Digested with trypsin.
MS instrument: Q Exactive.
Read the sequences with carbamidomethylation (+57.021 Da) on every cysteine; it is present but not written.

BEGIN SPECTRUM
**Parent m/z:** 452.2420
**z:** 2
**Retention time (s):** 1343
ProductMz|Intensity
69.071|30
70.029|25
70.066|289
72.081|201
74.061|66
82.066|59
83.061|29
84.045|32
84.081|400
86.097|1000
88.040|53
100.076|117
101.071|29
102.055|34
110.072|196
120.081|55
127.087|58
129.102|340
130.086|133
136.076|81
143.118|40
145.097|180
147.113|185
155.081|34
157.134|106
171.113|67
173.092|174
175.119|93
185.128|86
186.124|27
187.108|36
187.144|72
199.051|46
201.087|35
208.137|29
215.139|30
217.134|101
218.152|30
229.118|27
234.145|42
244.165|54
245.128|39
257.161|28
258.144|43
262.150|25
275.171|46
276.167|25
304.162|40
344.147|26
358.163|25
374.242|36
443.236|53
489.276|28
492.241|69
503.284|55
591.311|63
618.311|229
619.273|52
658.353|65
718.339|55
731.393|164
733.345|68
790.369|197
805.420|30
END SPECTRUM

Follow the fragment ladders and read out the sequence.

Neutral precursor mass: 902.469 Da, from m/z 452.2420 at charge 2+.

y-ion series, C-terminus onward, starting at 19.018 (water plus a proton):
y1 147.113: +128.095 = K
y2 275.171: +128.058 = Q
y3 374.242: +99.071 = V
y4 503.284: +129.042 = E
y5 618.311: +115.027 = D
y6 731.393: +113.082 = L/I
How far from the last y ion to MH+? 172.08 = a gap (could be A + T, in either order)

That gives [172.08 Da]LDEVQK; these steps do not settle the rest. Mass does not tell L from I, so L stands for either.

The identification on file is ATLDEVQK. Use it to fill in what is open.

172.08 Da is AT, whose residues add up to 172.085.
The peptide's calculated mass is 902.471 Da.

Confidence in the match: 0.99
Annotated peaks:
m/z 72.08: imm V
m/z 74.06: imm T
m/z 84.05: imm E-H2O
m/z 84.08: imm K-NH3
m/z 86.10: imm L/I
m/z 88.04: imm D
m/z 101.07: imm Q
m/z 102.06: imm E
m/z 129.10: y1-H2O
m/z 130.09: y1-NH3
m/z 145.10: a2
m/z 147.11: y1
m/z 155.08: b2-H2O
m/z 173.09: b2
m/z 187.14: internal TL-CO
m/z 215.14: internal TL
m/z 229.12: internal LD
m/z 257.16: y2-H2O
m/z 258.14: y2-NH3
m/z 275.17: y2
m/z 344.15: internal DEV
m/z 358.16: internal LDE
m/z 374.24: y3
m/z 443.24: prec-H2O 2+
m/z 503.28: y4
m/z 618.31: y5
m/z 731.39: y6